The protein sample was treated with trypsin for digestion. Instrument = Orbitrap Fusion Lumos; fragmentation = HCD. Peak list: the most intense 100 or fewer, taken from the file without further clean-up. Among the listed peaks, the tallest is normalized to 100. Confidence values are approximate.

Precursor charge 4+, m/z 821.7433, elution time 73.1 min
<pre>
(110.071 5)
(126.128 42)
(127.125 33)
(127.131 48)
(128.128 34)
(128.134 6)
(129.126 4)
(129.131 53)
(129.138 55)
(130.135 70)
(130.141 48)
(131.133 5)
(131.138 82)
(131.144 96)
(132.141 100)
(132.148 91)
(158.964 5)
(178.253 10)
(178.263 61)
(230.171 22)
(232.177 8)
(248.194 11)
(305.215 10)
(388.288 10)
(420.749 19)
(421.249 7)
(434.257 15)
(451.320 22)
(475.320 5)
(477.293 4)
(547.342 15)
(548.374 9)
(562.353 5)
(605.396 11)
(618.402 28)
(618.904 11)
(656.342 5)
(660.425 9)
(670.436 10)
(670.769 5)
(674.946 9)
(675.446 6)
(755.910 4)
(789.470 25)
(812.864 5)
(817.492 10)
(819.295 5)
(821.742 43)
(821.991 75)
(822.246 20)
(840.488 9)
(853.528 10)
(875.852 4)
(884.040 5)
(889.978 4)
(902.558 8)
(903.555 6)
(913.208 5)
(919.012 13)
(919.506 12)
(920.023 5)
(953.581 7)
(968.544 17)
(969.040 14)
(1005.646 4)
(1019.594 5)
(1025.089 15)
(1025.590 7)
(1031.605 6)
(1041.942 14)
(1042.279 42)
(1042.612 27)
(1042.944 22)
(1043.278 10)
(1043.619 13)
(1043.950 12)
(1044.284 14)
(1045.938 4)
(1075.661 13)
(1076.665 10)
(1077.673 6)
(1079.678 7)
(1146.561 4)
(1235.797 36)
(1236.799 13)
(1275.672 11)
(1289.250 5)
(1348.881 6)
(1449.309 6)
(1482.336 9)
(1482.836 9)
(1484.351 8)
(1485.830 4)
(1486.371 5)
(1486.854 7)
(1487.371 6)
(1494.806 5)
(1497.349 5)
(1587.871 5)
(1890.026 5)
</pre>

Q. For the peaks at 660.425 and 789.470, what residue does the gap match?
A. The gap amounts to 129.045; the matching residue is glutamate (E) at residue mass 129.043.

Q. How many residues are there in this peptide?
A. 18 residues.

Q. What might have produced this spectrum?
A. [TMTpro]-EILELEEDEK[TMTpro]VIPTK[TMTpro]GPK[TMTpro]
Certainty: near certain

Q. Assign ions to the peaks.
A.
132.141  reporter
131.144  reporter
132.148  reporter
131.138  reporter
821.991  precursor++++ iso1
130.135  reporter
129.138  reporter
129.131  reporter
127.131  reporter
130.141  reporter
821.742  precursor++++
126.128  reporter
1235.797  y(6)
128.128  reporter
127.125  reporter
618.402  y(6)++
789.470  b(4)
451.320  y(1)
822.246  precursor++++ iso2
968.544  b(11)++
434.257  b(1)
547.342  b(2)
1025.089  b(12)++
969.040  b(11)++ iso1
1236.799  y(6) iso1
919.012  b(10)++
919.506  b(10)++ iso1
605.396  y(3)
618.904  y(6)++ iso1
1275.672  b(8)
305.215  intact tag
817.492  precursor-NH3++++
670.436  y(10)+++
660.425  b(3)
548.374  y(2)
674.946  y(7)++
902.558  b(5)
1025.590  b(12)++ iso1
675.446  y(7)++ iso1
128.134  reporter
1348.881  y(7)
1031.605  b(6)
903.555  b(5) iso1
670.769  y(10)+++ iso1
131.133  reporter
913.208  y(16)+++
129.126  reporter

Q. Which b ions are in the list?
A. b1, b2, b3, b4, b5, b6, b8, b10, b11 and b12.

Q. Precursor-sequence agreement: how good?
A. The m/z should be 821.7431 in theory, so the error is +0.2 ppm.

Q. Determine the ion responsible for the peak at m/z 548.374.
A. m/z 548.374 is due to y(2), that is, the last 2 residues (PK), charge 1+.

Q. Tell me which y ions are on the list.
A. y1, y2, y3, y6, y7, y10 and y16.